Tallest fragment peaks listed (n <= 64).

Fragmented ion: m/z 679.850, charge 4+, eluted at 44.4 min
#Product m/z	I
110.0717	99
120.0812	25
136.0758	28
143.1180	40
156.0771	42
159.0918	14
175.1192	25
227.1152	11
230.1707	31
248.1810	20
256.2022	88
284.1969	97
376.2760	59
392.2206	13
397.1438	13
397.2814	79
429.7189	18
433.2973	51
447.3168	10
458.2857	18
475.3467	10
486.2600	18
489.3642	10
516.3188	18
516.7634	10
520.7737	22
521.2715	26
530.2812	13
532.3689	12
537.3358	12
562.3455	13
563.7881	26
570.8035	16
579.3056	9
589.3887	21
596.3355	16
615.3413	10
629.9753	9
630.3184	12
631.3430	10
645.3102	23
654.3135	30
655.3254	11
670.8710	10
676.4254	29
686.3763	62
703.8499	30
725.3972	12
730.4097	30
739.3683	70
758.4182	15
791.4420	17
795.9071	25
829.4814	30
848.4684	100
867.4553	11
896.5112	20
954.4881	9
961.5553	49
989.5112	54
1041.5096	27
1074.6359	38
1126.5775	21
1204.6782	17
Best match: (+229.16)-RQC(+57.02)VSGDSSTVALHC(+57.02)VVDELVR - 0.99
Molecular formula: C109[13C]4H191N34[15N]O38S2 | Calculated monoisotopic mass: 2715.3635 Da | Share of listed intensity explained: 36% | Bonds covered: 11 of 21 | Observed mass: 2715.371 Da | Order taken from the database: R1-D7, S8-T10, E19-V21
Annotation: 175.1192: y1, 516.3188: y4, 631.3430: y5, 730.4097: y6, 829.4814: y7, 989.5112: y8, 1126.5775: y9, 563.7881: y9^2, 516.7634: b7^2, 654.3135: b10^2, 703.8499: b11^2, 739.3683: b12^2, 795.9071: b13^2, 629.9753: b15^3, 486.2600: y8-H2O^2, 645.3102: b10-H2O^2, 284.1969: int. VAL, 110.0717: H immonium, 230.1707: tag ion

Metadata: The sample was sourced from Rattus norvegicus. The sample: material: adenohypophysis; multiplexed conditions: negative control and GnRH (gonadorelin) treated. Proteins were digested with trypsin. Fragmentation was carried out by HCD, with Q Exactive HF as the instrument.